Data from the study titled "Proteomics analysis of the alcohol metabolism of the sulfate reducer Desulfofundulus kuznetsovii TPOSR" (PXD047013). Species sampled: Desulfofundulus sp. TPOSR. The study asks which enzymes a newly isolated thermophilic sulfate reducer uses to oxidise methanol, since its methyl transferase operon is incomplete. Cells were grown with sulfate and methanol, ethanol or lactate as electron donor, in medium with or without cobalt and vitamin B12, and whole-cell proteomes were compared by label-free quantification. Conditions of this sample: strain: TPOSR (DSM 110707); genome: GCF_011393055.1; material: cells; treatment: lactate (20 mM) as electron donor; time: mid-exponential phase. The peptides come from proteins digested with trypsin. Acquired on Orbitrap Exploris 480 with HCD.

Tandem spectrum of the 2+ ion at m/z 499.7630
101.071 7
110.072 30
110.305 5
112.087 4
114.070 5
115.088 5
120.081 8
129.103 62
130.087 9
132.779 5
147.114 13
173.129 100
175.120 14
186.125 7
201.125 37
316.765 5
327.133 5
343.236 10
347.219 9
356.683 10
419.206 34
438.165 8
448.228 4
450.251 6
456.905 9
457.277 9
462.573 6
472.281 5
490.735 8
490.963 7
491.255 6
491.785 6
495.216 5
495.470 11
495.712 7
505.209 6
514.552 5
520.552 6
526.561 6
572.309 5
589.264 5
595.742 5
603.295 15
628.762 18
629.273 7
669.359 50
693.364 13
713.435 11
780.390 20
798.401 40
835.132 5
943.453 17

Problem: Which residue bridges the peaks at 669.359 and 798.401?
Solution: Subtraction gives 129.042, which matches the residue mass of glutamate (E) (129.043).

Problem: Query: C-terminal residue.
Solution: K (lysine).

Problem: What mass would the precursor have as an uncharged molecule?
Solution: 997.511 Da, which is the difference m/z − 1.00728 multiplied by 2.

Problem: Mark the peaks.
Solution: y1 +K (147.114), y3 +PV (343.236), y4 +N (457.277), y5 +D (572.309), y6 +P (669.359), y7 +E (798.401), b2 +TV (201.125), y1-H2O (129.103), y1-NH3 (130.087), y7-H2O (780.390), a2 (173.129), parent-NH3 2+ (491.255), internal PDN (327.133)

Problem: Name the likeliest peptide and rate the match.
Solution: TVEPDNPVK
Confidence: near certain

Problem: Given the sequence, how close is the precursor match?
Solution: The theoretical m/z is 499.7613, which gives an error of +3.4 ppm.

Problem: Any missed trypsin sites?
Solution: Missed cleavages: none.

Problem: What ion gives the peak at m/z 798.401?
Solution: Peak m/z 798.401 -> y7: the last 7 residues (EPDNPVK), charge 1+.